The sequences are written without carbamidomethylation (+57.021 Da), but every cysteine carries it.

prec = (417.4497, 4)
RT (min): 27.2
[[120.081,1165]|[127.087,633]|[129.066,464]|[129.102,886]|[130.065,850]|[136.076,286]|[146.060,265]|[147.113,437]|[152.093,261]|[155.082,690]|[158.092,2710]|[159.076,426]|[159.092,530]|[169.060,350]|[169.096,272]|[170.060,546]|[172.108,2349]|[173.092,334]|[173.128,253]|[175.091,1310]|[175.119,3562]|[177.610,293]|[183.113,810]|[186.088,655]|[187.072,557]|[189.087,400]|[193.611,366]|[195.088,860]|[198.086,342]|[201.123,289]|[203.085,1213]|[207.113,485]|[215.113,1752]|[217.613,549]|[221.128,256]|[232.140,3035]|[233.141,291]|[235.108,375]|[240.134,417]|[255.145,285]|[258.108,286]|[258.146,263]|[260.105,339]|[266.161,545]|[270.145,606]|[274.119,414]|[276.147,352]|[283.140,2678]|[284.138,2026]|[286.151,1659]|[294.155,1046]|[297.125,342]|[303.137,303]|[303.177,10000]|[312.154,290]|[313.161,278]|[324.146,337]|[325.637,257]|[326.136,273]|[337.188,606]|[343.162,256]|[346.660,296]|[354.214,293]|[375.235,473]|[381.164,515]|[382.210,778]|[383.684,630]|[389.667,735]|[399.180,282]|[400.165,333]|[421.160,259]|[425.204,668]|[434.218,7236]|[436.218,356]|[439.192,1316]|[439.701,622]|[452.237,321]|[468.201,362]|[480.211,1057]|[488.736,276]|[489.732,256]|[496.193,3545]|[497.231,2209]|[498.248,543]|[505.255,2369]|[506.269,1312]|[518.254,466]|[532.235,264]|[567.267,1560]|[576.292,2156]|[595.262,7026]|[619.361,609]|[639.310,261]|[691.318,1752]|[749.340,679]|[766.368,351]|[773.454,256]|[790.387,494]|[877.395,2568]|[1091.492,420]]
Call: DWHGVPGQVDAAMAGR
Confidence: confident, 99%
Could also be: -
Formula: C71H107N23O22S | Intensity explained: 68% | Backbone bonds with an ion: 12 of 15 | Source protein: Vitronectin (VTN, P04004) | Protein's organism: Homo sapiens | Precursor neutral mass: 1665.770 Da
Peak identities: 127.087: int(PG-CO), 129.066: int(AG), 152.093: y3²⁺, 155.082: int(PG), 158.092: y1-NH3, 159.076: int(DA-CO), 159.092: imm(W), 175.091: int(AM-CO), 175.119: y1, 186.088: int(GQ), 187.072: int(DA), 195.088: int(HG), 203.085: int(AM), 215.113: y2-NH3, 217.613: y4²⁺, 232.140: y2, 233.141: y2 M+1, 258.108: int(DAA), 260.105: int(MAG), 274.119: a2, 283.140: int(PGQ), 286.151: y3-NH3, 294.155: int(HGV), 303.177: y3, 324.146: int(WH), 343.162: int(QVD), 346.660: b6²⁺, 381.164: int(WHG), 382.210: int(VPGQ), 421.160: b3-H2O, 434.218: y4, 468.201: a4, 488.736: b9²⁺, 496.193: b4, 505.255: y5, 567.267: a5, 576.292: y6, 595.262: b5, 691.318: y7, 749.340: b7, 790.387: y8, 877.395: b8, 1091.492: b10

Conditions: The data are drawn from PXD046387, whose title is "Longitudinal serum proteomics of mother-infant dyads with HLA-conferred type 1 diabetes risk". Sample source (organism): Homo sapiens. Sample conditions: material: serum; clinical group: HLA-conferred type 1 diabetes risk; time: time of delivery. The proteins had been digested by trypsin. Instrument and fragmentation method: Q Exactive HF, HCD.